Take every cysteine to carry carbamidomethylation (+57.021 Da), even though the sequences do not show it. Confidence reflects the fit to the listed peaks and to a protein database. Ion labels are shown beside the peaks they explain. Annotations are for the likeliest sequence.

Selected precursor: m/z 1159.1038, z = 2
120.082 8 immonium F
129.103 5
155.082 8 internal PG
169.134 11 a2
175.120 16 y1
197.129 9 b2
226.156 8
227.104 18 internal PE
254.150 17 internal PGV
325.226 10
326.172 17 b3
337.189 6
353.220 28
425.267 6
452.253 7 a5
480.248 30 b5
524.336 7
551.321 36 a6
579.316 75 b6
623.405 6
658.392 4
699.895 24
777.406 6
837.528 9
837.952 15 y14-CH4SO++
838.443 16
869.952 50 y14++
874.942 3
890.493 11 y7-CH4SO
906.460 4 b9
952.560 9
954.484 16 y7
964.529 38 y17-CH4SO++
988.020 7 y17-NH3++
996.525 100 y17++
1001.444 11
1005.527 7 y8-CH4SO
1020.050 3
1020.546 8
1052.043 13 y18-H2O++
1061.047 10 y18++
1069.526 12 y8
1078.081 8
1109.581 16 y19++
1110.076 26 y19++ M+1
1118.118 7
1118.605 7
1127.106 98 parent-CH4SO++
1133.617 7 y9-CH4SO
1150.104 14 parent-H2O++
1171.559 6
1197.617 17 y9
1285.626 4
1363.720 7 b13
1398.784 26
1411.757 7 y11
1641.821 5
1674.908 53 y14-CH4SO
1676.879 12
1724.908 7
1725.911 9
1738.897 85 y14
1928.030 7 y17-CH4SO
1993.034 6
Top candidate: VPEPGVPTETIKDMM[Oxidation]FQLLR (confidence 0.65); VPEPGVPTETIKDM[Oxidation]MFQLLR (confidence 0.35)
Organism: Homo sapiens

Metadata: Source organism: Homo sapiens. Protease for the digest: trypsin. Precursor fragmentation: HCD.